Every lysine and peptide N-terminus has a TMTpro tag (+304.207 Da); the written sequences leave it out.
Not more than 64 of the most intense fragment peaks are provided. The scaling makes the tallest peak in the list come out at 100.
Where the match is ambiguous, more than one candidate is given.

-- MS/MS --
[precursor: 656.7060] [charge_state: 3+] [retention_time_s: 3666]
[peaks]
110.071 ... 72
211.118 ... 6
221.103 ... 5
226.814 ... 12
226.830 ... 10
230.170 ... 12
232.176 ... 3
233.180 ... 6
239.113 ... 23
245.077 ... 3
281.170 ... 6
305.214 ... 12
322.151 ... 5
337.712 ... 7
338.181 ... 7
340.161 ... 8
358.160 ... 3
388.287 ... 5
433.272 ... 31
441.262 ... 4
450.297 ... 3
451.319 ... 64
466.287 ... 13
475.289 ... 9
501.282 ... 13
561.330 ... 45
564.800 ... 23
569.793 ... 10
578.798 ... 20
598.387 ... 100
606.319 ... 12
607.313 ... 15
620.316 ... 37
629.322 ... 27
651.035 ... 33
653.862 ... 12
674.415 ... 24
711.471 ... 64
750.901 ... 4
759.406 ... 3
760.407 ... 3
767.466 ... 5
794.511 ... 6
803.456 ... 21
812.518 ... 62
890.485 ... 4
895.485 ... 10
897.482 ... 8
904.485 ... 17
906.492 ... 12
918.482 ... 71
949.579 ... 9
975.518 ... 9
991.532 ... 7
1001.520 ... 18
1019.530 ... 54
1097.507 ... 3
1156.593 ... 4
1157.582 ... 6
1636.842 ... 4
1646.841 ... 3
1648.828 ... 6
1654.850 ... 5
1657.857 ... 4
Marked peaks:
451.319: y1+ +K
598.387: y2+ +F
711.471: y3+ +L
812.518: y4+ +T
949.579: y5+ +H
475.289: y5++
433.272: b1+ +Q
561.330: b2+ +Q
674.415: b3+ +L
803.456: b4+ +E
918.482: b5+ +D
1019.530: b6+ +T
1156.593: b7+ +H
578.798: b7++
629.322: b8++ +T
794.511: y4-H2O+
466.287: y5-H2O++
1001.520: b6-H2O+
569.793: b7-H2O++
620.316: b8-H2O++
890.485: a5+
991.532: a6+
651.035: p-NH3+++
211.118: int(TH-CO)
221.103: int(TH-H2O)
239.113: int(TH)
245.077: int(ED)
322.151: int(THT-H2O)
340.161: int(THT)
358.160: int(LED)
110.071: immonium H
305.214: cleaved tag
Interpretation: QQLEDTHTLFK
How sure: confident, 99%
PTMs: only the fixed ones | Backbone bonds with an ion: 10 of 10 | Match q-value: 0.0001 | Protein: SohB protein, peptidase U7 family (sohB, Q6ML34) | Location: 238-248 | Measured neutral mass: 1967.096 Da

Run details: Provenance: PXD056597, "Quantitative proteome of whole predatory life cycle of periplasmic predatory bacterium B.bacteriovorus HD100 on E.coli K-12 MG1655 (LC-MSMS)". Sampled organism(s): Bdellovibrio bacteriovorus HD100. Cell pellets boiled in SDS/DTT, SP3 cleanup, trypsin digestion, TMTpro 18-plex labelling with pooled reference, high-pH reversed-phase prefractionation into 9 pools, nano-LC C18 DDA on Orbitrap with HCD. Sample conditions: strain: HD100 and K-12 MG1655; material: cell pellet; genotype: wild type; medium: Ca/HEPES buffer. Proteolytic enzyme: trypsin. These spectra were measured on Orbitrap Fusion Lumos.